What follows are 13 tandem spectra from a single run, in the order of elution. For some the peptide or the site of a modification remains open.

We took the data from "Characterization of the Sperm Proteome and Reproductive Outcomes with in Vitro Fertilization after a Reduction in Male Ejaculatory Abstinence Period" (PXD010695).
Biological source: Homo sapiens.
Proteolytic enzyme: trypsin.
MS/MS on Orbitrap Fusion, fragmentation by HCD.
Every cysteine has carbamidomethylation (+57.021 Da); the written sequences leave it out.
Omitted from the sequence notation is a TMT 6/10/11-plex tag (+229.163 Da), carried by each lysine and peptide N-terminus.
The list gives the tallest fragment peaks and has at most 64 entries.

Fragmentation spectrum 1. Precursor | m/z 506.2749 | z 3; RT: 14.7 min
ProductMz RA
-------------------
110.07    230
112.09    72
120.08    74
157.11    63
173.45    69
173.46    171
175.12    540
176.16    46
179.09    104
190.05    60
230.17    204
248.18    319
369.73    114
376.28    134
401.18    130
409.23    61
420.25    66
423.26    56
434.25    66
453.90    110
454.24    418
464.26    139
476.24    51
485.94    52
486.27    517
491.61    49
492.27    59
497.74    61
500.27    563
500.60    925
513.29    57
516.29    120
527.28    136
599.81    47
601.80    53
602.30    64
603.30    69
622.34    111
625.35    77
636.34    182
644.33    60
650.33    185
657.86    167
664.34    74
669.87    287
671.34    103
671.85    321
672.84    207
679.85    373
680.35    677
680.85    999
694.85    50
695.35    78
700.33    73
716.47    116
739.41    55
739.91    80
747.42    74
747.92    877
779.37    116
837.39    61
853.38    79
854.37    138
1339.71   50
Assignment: KEEGEAFAR and a sodium ion in place of a proton (+21.982 Da), position not fixed by the fragments
Posterior probability: 0.90
Precursor neutral mass: 1515.803 Da
Identified fragments:
112.09	imm R-NH3
120.08	imm F
157.11	y1-H2O
175.12	y1
230.17	tag ion
401.18	y7²⁺
434.25	b3²⁺
464.26	y4
500.27	precursor-H2O³⁺
500.60	precursor-NH3³⁺
527.28	b5²⁺
636.34	b7²⁺
650.33	y6
671.85	b8²⁺
716.47	b2

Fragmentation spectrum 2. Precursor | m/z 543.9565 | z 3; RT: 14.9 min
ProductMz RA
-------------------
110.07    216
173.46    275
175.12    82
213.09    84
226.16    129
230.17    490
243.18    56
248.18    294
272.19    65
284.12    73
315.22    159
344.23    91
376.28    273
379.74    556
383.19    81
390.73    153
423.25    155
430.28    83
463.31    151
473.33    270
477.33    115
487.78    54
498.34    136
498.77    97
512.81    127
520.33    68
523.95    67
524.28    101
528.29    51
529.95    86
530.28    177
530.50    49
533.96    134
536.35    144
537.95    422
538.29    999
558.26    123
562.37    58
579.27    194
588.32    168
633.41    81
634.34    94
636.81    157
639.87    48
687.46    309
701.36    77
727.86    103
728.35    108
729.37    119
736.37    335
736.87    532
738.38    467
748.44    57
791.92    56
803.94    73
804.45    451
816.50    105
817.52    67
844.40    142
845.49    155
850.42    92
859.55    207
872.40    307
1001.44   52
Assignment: PEDWDERPK
Posterior probability: 0.60
Precursor neutral mass: 1628.848 Da
Identified fragments:
230.17	tag ion
315.22	y3²⁺
376.28	y1
379.74	y4²⁺
473.33	y2
537.95	precursor-H2O³⁺
538.29	precursor-NH3³⁺
579.27	b7²⁺
844.40	a5
872.40	b5
1001.44	b6

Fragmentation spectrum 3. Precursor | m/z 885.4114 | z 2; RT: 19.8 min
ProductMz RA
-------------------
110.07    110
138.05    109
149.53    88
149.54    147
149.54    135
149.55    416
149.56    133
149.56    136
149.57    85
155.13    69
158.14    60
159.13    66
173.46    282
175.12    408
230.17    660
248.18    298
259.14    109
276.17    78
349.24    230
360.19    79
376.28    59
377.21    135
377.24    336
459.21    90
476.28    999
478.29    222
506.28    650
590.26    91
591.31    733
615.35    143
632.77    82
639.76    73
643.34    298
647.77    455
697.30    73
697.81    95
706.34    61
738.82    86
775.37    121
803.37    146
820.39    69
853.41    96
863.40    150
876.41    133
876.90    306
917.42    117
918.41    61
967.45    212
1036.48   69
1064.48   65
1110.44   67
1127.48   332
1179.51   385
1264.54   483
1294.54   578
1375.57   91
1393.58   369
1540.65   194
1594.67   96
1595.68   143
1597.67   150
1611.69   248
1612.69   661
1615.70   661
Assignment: FEHCNFN(deam)DVTTR
Posterior probability: 0.99
Elemental formula: C73[13C]4H113N20[15N]O25S | Precursor error: +2.3 ppm | Intensity explained: 64% | Precursor neutral mass: 1768.808 Da
Identified fragments:
110.07	imm H
175.12	y1
230.17	tag ion
259.14	y2-NH3
276.17	y2
349.24	a1
360.19	y3-NH3
377.21	y3
377.24	b1
476.28	y4
478.29	a2
506.28	b2
590.26	b7²⁺
591.31	y5
615.35	a3
632.77	y10²⁺
643.34	b3
647.77	b8²⁺
697.30	b9²⁺
697.81	b9²⁺ iso1
706.34	y6
738.82	b10-H2O²⁺
775.37	a4
803.37	b4
853.41	y7
876.41	precursor-H2O²⁺
876.90	precursor-NH3²⁺
917.42	b5
967.45	y8
1036.48	a6
1064.48	b6
1110.44	y9-NH3
1127.48	y9
1179.51	b7
1264.54	y10
1294.54	b8

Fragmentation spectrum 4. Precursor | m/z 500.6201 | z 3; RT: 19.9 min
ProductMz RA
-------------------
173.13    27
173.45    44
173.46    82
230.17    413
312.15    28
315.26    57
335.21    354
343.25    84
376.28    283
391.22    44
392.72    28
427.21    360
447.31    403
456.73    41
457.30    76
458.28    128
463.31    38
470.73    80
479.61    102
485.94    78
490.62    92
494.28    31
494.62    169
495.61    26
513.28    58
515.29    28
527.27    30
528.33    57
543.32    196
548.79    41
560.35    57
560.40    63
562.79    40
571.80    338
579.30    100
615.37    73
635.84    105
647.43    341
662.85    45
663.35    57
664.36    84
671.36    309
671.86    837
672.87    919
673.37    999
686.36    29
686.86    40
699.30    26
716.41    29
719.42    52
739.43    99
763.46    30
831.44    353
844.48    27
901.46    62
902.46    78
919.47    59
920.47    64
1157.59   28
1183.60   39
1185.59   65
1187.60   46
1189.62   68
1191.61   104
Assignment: INASTDSLAK + a sodium ion in place of a proton (+21.982 Da) (site open)
Posterior probability: 0.90
Precursor neutral mass: 1498.838 Da
Identified fragments:
230.17	tag ion
315.26	a1
343.25	b1
376.28	y1
392.72	y5²⁺
447.31	y2
457.30	b2
494.62	precursor-H2O³⁺
513.28	y8-H2O²⁺
528.33	b3
579.30	y9²⁺
615.37	b4
647.43	y4
716.41	b5
1157.59	y9

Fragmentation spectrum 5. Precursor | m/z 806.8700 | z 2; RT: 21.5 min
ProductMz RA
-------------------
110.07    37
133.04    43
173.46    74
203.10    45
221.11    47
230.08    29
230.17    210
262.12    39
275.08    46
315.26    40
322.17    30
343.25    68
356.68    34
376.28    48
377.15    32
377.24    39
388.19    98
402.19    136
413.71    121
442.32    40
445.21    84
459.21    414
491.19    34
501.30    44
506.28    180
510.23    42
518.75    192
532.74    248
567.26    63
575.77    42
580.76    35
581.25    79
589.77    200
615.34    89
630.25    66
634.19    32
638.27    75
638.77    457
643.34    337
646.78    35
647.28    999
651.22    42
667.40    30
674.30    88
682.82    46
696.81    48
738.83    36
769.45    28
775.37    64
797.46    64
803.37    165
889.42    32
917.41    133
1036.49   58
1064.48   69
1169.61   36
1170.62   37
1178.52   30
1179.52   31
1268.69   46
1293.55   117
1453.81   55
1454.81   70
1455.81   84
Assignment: FEHCNFNDVTT
Posterior probability: 0.99
Elemental formula: C67[13C]4H102N17[15N]O23S | Precursor error: +4.0 ppm | Intensity explained: 70% | Precursor neutral mass: 1611.725 Da
Identified fragments:
110.07	imm H
133.04	imm C(cam)
203.10	y2-H2O
221.11	y2
230.08	internal ND
230.17	tag ion
262.12	internal NF
275.08	internal CN
377.15	internal FND
377.24	b1
459.21	b5²⁺
491.19	internal NFND
506.28	b2
532.74	b6²⁺
580.76	b7-H2O²⁺
581.25	b7-NH3²⁺
589.77	b7²⁺
615.34	a3
638.27	b8-H2O²⁺
638.77	b8-NH3²⁺
643.34	b3
647.28	b8²⁺
696.81	b9²⁺
775.37	a4
803.37	b4
889.42	a5
917.41	b5
1036.49	a6
1064.48	b6
1178.52	b7
1179.52	b7 iso1
1293.55	b8

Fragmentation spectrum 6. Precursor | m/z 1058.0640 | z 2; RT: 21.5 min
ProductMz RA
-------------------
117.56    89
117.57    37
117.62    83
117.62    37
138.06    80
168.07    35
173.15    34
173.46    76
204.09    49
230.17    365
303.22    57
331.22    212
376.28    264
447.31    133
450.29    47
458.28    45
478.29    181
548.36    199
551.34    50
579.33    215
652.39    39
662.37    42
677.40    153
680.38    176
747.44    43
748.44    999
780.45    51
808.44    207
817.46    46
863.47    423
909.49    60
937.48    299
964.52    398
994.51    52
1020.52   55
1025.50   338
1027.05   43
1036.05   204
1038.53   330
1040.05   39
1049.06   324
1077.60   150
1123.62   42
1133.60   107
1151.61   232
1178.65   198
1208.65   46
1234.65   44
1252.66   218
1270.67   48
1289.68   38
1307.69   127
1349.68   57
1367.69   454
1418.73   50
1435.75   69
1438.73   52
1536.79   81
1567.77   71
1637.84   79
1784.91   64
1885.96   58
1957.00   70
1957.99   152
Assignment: TFTTQETITN(deam)AETAK
Posterior probability: 0.99
Elemental formula: C86[13C]8H153N19[15N]2O33 | Precursor error: -0.7 ppm | Intensity explained: 81% | Precursor neutral mass: 2114.113 Da
Identified fragments:
230.17	tag ion
303.22	a1
331.22	b1
376.28	y1
447.31	y2
450.29	a2
478.29	b2
548.36	y3
551.34	a3
579.33	b3
652.39	a4
662.37	b4-H2O
677.40	y4
680.38	b4
748.44	y5
780.45	a5
808.44	b5
863.47	y6
909.49	a6
937.48	b6
964.52	y7
1020.52	b7-H2O
1038.53	b7
1049.06	precursor-H2O²⁺
1077.60	y8
1123.62	a8
1133.60	b8-H2O
1151.61	b8
1178.65	y9
1234.65	b9-H2O
1252.66	b9
1289.68	y10-H2O
1307.69	y10
1349.68	b10-H2O
1367.69	b10
1418.73	y11-NH3
1435.75	y11
1438.73	b11
1536.79	y12
1567.77	b12
1637.84	y13
1784.91	y14

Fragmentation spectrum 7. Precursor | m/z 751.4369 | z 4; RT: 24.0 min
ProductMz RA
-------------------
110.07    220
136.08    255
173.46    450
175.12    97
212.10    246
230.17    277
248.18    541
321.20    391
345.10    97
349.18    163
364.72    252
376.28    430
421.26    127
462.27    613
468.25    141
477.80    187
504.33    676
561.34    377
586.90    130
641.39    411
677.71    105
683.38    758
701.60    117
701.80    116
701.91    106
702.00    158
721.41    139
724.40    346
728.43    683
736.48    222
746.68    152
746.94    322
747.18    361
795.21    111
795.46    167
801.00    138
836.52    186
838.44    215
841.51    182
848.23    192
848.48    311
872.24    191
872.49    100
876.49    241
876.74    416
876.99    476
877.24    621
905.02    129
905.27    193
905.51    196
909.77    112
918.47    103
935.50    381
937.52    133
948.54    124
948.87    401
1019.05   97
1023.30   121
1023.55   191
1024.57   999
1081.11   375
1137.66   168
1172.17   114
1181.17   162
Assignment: KKVEALDEACTDLLSHQK selected as M+1
Posterior probability: 0.99
Elemental formula: C120[13C]16H229N29[15N]4O39S | Intensity explained: 46% | Precursor neutral mass: 3001.718 Da (M+1 peak)
Identified fragments:
110.07	imm H
230.17	tag ion
321.20	y3²⁺
364.72	y4²⁺
376.28	y1
421.26	y5²⁺
477.80	y6²⁺
504.33	y2
586.90	b4²⁺
641.39	y3
683.38	b12³⁺
728.43	y4
736.48	b7²⁺
746.68	precursor-H2O⁴⁺
746.94	precursor-NH3⁴⁺
747.18	precursor-NH3⁴⁺ iso1
801.00	b8²⁺
836.52	b9²⁺
841.51	y5
1024.57	b12²⁺
1081.11	b13²⁺
1137.66	b14²⁺
1172.17	b15-H2O²⁺
1181.17	b15²⁺

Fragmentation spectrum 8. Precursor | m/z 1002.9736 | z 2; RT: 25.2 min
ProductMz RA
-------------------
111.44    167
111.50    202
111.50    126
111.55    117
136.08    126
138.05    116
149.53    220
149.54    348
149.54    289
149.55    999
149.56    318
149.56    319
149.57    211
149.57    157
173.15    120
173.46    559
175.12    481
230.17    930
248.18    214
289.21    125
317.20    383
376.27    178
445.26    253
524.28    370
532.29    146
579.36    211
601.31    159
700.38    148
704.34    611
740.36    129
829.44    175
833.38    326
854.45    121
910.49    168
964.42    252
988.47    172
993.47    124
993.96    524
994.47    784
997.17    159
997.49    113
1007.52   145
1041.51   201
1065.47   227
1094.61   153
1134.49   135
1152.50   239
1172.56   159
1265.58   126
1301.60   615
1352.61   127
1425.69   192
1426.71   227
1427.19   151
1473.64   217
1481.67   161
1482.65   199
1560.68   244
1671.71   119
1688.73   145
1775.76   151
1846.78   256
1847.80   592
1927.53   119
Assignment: SQSGDEMTSLSEYVSR
Posterior probability: 0.99
Elemental formula: C79[13C]4H134N21[15N]O33S | Precursor error: +0.9 ppm | Intensity explained: 49% | Precursor neutral mass: 2003.933 Da
Identified fragments:
136.08	imm Y
175.12	y1
230.17	tag ion
289.21	a1
317.20	b1
445.26	b2
524.28	y4
532.29	b3
704.34	b5
740.36	y6
833.38	b6
964.42	b7
993.96	precursor-H2O²⁺
994.47	precursor-H2O²⁺ iso1
1041.51	y9
1065.47	b8
1134.49	b9-H2O
1152.50	b9
1172.56	y10
1265.58	b10
1301.60	y11
1352.61	b11
1473.64	y13
1481.67	b12
1560.68	y14
1671.71	y15-NH3
1688.73	y15

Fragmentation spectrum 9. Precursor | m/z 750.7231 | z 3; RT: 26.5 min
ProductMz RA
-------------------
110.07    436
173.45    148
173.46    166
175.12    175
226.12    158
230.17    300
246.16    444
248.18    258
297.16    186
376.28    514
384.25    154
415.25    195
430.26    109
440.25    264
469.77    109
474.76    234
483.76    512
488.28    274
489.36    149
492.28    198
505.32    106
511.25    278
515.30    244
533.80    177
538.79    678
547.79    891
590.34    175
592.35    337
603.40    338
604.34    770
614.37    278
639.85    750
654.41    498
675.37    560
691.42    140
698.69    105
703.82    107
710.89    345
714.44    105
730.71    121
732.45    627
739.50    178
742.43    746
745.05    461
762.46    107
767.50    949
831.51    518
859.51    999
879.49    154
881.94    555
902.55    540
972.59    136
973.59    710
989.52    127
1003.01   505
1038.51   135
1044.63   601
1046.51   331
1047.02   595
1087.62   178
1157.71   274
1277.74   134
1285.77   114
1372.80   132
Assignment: KQELEEICHDLEAR with a sodium ion in place of a proton (+21.982 Da) (unlocalised)
Posterior probability: 0.25
Precursor neutral mass: 2249.147 Da
Identified fragments:
110.07	imm H
175.12	y1
230.17	tag ion
246.16	y2
488.28	y4
703.82	y11²⁺
745.05	precursor-NH3³⁺
881.94	b10²⁺
1003.01	b12²⁺

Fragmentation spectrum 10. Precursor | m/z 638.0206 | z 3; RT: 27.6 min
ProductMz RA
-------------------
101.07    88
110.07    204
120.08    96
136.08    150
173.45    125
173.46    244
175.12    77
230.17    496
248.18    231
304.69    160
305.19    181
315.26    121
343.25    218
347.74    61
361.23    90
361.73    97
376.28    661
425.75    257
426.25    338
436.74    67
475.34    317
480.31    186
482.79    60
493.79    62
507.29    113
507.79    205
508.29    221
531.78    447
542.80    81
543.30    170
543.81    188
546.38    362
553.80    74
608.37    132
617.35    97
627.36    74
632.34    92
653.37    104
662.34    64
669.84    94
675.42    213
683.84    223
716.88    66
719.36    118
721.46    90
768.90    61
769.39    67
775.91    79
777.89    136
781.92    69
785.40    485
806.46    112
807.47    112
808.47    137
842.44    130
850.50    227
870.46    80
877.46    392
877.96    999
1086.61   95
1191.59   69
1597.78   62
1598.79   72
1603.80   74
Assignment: not identified
Precursor neutral mass: 1911.040 Da

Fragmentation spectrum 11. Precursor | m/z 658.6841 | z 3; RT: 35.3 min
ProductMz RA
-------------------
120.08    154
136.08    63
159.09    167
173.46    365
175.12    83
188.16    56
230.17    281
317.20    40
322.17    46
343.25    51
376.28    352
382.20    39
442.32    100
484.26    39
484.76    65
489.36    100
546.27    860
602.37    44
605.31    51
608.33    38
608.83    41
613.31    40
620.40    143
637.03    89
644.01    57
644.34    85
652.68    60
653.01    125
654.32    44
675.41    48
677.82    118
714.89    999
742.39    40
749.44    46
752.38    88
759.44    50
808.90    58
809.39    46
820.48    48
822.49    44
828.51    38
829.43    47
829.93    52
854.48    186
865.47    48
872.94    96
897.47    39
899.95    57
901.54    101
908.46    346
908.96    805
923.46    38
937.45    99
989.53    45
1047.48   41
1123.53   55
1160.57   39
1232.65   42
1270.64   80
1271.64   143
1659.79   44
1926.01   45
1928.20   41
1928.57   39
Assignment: unidentified
Precursor neutral mass: 1973.030 Da

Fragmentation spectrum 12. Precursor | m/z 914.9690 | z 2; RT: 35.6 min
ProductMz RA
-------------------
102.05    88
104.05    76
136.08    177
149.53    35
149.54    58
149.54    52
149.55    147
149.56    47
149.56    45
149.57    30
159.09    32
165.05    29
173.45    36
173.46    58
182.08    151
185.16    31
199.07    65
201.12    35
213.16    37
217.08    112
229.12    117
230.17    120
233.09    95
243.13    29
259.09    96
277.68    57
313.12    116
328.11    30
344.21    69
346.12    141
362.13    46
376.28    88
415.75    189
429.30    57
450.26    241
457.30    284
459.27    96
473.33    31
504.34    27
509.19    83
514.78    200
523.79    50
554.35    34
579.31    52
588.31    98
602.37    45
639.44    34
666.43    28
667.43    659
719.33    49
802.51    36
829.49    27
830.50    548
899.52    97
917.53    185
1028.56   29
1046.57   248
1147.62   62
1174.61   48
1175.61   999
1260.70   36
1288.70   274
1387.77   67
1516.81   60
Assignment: NLPIYSEEIVEMY
Posterior probability: 0.99
Elemental formula: C81[13C]4H130N15[15N]O26S | Precursor error: +3.7 ppm | Intensity explained: 73% | Precursor neutral mass: 1827.923 Da
Identified fragments:
102.05	imm E
104.05	imm M
136.08	imm Y
182.08	y1
185.16	internal IV-CO
199.07	internal SE-H2O
201.12	internal VE-CO
213.16	internal IV
217.08	internal SE
229.12	internal VE
230.17	tag ion
243.13	internal EI
259.09	internal EE
313.12	y2
328.11	internal SEE-H2O
344.21	b1
346.12	internal SEE
429.30	a2
457.30	b2
509.19	internal YSEE
554.35	b3
639.44	a4
667.43	b4
719.33	internal PIYSEE
802.51	a5
830.50	b5
899.52	b6-H2O
917.53	b6
1028.56	b7-H2O
1046.57	b7
1147.62	a8
1175.61	b8
1260.70	a9
1288.70	b9
1387.77	b10
1516.81	b11

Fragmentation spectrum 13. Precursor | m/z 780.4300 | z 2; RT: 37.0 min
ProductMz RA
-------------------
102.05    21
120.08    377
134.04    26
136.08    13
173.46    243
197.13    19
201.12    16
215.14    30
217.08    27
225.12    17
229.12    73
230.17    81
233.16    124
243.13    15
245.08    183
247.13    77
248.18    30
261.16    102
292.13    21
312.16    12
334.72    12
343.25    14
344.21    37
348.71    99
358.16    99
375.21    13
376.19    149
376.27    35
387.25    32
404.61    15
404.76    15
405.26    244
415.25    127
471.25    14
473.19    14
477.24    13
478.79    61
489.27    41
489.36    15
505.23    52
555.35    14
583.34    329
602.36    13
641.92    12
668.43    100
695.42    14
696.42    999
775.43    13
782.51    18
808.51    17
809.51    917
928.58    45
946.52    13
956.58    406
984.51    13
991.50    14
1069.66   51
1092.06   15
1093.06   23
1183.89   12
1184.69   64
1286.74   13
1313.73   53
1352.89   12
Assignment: NAPAIIFIDELD
Posterior probability: 0.95
Alternative assignments: NAPAIIFIDEID, 0.05
I/L variants: identical fragment masses.
Elemental formula: C69[13C]4H115N14[15N]O22 | Precursor error: +0.6 ppm | Intensity explained: 81% | Precursor neutral mass: 1558.845 Da
Identified fragments for the leading candidate:
102.05	imm E
120.08	imm F
134.04	y1
215.14	internal EL-CO
217.08	internal DE-CO
225.12	internal EL-H2O
229.12	y2-H2O
230.17	tag ion
233.16	internal IF-CO
243.13	internal EL
245.08	internal DE
247.13	y2
261.16	internal IF
344.21	b1
358.16	y3-H2O
376.19	internal FID
387.25	a2
415.25	b2
471.25	internal IDEL
473.19	y4-H2O
489.27	internal IFID
505.23	internal FIDE
555.35	a4
583.34	b4
668.43	a5
696.42	b5
809.51	b6
928.58	a7
956.58	b7
1069.66	b8
1184.69	b9
1313.73	b10